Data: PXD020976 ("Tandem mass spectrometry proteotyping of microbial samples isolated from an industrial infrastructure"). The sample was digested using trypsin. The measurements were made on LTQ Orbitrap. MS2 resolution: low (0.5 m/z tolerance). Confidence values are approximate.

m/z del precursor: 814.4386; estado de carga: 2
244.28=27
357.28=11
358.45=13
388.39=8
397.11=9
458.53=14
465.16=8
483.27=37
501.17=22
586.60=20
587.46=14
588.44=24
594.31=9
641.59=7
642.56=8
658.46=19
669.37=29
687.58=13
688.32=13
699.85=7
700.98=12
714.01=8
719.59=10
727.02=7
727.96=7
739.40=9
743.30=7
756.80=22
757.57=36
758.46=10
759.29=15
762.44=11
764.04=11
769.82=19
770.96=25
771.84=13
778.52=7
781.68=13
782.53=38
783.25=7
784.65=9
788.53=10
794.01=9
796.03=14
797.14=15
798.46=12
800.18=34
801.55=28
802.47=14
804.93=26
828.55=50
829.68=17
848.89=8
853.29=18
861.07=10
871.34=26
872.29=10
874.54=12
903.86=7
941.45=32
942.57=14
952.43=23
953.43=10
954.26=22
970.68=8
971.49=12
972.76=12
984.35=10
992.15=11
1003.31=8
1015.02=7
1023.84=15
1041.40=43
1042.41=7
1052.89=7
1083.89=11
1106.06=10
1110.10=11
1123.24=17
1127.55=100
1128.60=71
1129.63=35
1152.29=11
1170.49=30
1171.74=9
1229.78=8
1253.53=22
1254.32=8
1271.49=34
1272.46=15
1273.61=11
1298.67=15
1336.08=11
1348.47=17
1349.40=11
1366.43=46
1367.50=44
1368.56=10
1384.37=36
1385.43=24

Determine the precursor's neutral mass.
That works out to 1626.863 Da: (m/z − 1.00728) × 2.

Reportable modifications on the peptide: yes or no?
None.

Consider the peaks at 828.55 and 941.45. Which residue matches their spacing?
gap=112.90; residue=leucine or isoleucine (L/I); residue mass=113.08

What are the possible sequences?
1) DGTGGIWIAVAETIPK - 99%

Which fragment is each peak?
| m/z | ion |
|---|---|
| 357.28 | y3 |
| 501.17 | b6 |
| 756.80 | y15++ |
| 783.25 | b8-NH3 |
| 800.18 | b8 |
| 828.55 | y8 |
| 829.68 | y8 iso1 |
| 853.29 | b9-H2O |
| 871.34 | b9 |
| 872.29 | b9 iso1 |
| 941.45 | y9 |
| 942.57 | y9 iso1 |
| 952.43 | b10-H2O |
| 953.43 | b10-H2O iso1 |
| 1041.40 | b11 |
| 1042.41 | b11 iso1 |
| 1127.55 | y10 |
| 1128.60 | y10 iso1 |
| 1170.49 | b12 |
| 1253.53 | b13-H2O |
| 1271.49 | b13 |
| 1272.46 | b13 iso1 |

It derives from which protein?
UDP-galactopyranose mutase (LEL_09584, A0A168C6A4, Akanthomyces lecanii), residues 215 to 230.

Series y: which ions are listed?
y3, y8, y9, y10 and y15.

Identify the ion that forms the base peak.
m/z 1127.55 represents y10, namely the last 10 residues (WIAVAETIPK), charge 1+.